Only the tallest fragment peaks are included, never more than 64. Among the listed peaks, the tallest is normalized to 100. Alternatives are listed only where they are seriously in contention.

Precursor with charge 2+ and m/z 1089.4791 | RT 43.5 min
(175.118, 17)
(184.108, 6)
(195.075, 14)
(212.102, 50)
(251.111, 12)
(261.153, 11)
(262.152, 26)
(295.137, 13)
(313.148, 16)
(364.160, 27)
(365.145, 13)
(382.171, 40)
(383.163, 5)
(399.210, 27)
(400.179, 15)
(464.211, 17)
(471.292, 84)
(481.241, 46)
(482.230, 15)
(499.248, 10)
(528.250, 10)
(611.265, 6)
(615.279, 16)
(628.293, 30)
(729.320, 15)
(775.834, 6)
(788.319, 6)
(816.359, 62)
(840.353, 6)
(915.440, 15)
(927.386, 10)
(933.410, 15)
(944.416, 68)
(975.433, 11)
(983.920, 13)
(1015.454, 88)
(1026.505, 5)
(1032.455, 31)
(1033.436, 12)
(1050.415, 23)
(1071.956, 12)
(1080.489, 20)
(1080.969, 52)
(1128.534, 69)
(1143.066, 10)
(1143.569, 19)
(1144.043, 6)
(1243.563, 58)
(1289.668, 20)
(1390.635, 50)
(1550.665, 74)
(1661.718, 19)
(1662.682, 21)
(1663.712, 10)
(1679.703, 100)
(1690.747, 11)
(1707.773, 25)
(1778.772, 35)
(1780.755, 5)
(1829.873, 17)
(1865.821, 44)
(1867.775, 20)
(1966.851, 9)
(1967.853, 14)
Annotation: y1 +R = 175.118, y2 +S = 262.152, y3 +H = 399.210, y4 +E = 528.250, y5 +S = 615.279, y6 +N = 729.320, y7 +S = 816.359, y8 +Q = 944.416, y9 +A = 1015.454, y10 +L = 1128.534, y11 +D = 1243.563, y12 +F = 1390.635, y13 +C[+57.0215] = 1550.665, y13++ = 775.834, y14 +E = 1679.703, y14++ = 840.353, y15 +V = 1778.772, y16 +S = 1865.821, y16++ = 933.410, y17 +T = 1966.851, y17++ = 983.920, y18++ +P = 1032.455, b2 +NP = 212.102, b3 +T = 313.148, b4 +S = 400.179, b5 +V = 499.248, b6 +E = 628.293, b7 +C[+57.0215] = 788.319, b9 +FD = 1050.415, y8-NH3 = 927.386, y14-NH3 = 1662.682, b2-NH3 = 195.075, b3-H2O = 295.137, b4-H2O = 382.171, b5-H2O = 481.241, b5-NH3 = 482.230, b6-NH3 = 611.265, a2 = 184.108, precursor-NH3++ = 1080.969, y17 13C = 1967.853
Suggested sequence: NPTSVEC[+57.0215]FDLAQSNSEHSR (prob. 99%)
Modified residues: carbamidomethylation on C7
Chemical formula: C88H136N28O35S
Monoisotopic mass: 2176.9444 Da
Mass error: -0.3 ppm
Intensity explained: 75%
Bond coverage: 18 of 18
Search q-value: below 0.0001

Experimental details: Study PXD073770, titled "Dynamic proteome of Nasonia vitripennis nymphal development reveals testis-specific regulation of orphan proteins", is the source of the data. Organism(s): Nasonia vitripennis. Proteolytic enzyme: trypsin. MS used: Q Exactive HF.